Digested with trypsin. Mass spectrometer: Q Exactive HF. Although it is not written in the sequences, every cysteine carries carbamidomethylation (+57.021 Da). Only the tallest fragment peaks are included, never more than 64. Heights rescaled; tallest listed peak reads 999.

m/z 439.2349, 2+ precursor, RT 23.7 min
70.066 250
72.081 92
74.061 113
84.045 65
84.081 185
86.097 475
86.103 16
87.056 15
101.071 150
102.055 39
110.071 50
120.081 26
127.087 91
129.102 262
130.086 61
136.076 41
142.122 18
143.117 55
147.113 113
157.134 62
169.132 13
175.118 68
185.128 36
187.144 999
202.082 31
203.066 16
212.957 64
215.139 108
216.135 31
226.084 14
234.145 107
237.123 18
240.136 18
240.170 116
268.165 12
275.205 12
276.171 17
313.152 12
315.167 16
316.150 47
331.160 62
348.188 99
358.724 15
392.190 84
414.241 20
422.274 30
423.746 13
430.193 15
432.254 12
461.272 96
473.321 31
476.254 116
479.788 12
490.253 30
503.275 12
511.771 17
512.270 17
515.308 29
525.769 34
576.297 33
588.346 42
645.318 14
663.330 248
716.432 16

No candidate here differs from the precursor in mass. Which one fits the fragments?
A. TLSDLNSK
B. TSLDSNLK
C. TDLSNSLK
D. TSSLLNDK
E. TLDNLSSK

The peptide is TLSDLNSK (A). The counts of b and y ions that match are 7 for A, 3 for B, 2 for C, 1 for D and 4 for E.

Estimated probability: 0.99
Annotation:
187.144	a2
86.097	immonium L/I
129.102	y1-H2O
663.330	y6
84.081	immonium K-NH3
147.113	y1
74.061	a1
215.139	b2
234.145	y2
348.188	y3
461.272	y4
331.160	y3-NH3
130.086	y1-NH3
316.150	internal LSD
576.297	y5
216.135	y2-H2O
202.082	internal NS
512.270	b5-H2O
315.167	internal LNS
203.066	internal SD
430.193	internal SDLN
87.056	immonium N
645.318	y6-H2O